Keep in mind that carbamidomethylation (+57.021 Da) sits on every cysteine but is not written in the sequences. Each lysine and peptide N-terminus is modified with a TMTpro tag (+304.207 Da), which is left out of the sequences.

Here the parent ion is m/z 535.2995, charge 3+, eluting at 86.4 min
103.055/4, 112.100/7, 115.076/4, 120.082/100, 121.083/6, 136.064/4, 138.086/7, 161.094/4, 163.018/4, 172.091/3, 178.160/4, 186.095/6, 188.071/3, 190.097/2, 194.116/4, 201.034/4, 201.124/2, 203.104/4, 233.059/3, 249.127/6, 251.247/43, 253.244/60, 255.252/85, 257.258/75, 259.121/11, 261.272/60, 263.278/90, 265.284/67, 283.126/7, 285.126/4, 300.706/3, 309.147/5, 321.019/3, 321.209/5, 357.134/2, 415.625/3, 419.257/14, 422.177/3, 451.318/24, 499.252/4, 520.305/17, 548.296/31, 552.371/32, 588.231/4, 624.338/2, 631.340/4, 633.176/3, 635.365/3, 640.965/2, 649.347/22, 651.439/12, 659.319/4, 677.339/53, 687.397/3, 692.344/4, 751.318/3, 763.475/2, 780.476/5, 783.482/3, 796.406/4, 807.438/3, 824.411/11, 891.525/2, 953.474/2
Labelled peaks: {"y1 +K": 451.318, "y2 +T": 552.371, "y3 +V": 651.439, "y4 +E": 780.476, "b1 +N": 419.257, "b2 +E": 548.296, "b3 +E": 677.339, "b4 +F": 824.411, "b3-H2O": 659.319, "a2": 520.305, "a3": 649.347, "imm F": 120.082}
Peptide call: NEEFEVTK
Confidence: 0.99
PTMs: only the fixed ones | Formula: C59[13C]14H116N12[15N]4O23 | Error: +1.0 ppm | Matched intensity: 33% | Cleavages seen: 7 of 7 | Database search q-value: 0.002

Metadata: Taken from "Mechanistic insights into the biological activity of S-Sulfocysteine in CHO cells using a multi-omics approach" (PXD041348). Sample: Cricetulus griseus. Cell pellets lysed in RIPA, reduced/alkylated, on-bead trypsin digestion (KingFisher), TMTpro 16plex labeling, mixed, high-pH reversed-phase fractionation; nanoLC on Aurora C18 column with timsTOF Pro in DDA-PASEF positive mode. The sample: run type: fraction series; strain: CHO-K1 GS; material: cells; extract: tryptic peptides, high pH reversed-phase fraction; fraction: fraction 1. Peptides were produced with trypsin as the protease. MS instrument: timsTOF Pro.